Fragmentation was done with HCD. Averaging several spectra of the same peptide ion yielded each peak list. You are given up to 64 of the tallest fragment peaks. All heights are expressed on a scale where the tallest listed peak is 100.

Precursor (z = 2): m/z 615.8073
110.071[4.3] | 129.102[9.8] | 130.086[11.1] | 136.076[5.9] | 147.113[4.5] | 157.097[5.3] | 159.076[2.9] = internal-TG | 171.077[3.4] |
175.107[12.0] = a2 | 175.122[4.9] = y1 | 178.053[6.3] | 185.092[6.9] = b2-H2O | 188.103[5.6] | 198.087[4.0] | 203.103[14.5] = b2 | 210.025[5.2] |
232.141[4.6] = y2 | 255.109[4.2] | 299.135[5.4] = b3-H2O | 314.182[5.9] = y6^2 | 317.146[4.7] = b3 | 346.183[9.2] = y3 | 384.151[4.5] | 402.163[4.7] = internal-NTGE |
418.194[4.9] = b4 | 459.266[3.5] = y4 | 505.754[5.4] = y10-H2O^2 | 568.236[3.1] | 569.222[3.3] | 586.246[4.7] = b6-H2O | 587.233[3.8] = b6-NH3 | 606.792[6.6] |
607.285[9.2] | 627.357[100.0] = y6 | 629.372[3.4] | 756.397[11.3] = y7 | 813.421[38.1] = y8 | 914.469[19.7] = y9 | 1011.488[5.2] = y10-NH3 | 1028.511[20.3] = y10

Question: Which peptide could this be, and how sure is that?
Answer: TTNTGEPAINGR (99%)

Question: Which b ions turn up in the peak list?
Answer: b2, b3 and b4.

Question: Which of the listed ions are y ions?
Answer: y1, y2, y3, y4, y6, y7, y8, y9 and y10.

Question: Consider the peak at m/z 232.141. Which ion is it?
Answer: The peak at m/z 232.141 is the ion y2, which here means the last 2 residues (GR), charge 1+.

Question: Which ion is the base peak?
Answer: That's y6 at m/z 627.357, in other words the last 6 residues (PAINGR), charge 1+.